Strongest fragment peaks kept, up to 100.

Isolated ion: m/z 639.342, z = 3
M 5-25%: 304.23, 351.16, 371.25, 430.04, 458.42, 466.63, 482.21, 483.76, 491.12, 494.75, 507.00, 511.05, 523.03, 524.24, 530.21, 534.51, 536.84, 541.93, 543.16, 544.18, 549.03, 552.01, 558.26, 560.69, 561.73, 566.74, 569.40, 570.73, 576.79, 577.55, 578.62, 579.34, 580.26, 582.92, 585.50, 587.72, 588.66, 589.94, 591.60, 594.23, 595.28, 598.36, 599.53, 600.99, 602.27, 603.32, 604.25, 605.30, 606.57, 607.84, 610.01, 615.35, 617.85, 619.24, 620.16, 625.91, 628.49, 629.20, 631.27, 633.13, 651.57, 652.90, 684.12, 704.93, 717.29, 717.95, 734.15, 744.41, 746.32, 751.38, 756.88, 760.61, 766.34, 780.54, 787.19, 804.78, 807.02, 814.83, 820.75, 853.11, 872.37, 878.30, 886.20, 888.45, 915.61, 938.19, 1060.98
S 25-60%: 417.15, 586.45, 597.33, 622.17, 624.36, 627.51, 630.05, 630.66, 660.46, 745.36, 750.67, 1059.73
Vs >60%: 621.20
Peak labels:
m/z 304.23: y2
m/z 417.15: y3
m/z 630.66: y5
m/z 745.36: y6
m/z 915.61: y8
m/z 458.42: y8(2+)
m/z 523.03: y9(2+)
m/z 660.46: y11(2+)
m/z 371.25: b4
m/z 597.33: b6
m/z 744.41: b7
m/z 872.37: b8
m/z 586.45: b11(2+)
m/z 750.67: b14(2+)
m/z 807.02: b15(2+)
m/z 579.34: b6-H2O
m/z 598.36: b6 M+1
Peptide call: AALDLIFQEGLDNVIER
Confidence: 99%
Next best: -
PTMs: none | Calculated monoisotopic mass: 1915.0051 Da | Intensity explained: 27% | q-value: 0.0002 | Protein: alanine--glyoxylate transaminase (KP509_12G065300, A0A8T2TPJ6) | Residues: 261-277 | Taxon: Ceratopteris richardii | Precursor neutral mass: 1915.004 Da | Order not shown by the fragments: A1-D4, G10-L11, N13-V14, E16-R17

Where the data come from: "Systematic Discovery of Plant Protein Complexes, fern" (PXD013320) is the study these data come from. The analysed material came from Ceratopteris richardii. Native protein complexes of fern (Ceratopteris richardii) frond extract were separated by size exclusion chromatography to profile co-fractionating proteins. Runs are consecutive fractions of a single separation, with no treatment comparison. Experimental condition: run type: fraction series; material: frond extract; extract: native extract, size exclusion chromatography. The peptides come from proteins digested with trypsin. MS instrument: Orbitrap Fusion. Fragments were measured at unit resolution, so match them within 0.5 m/z.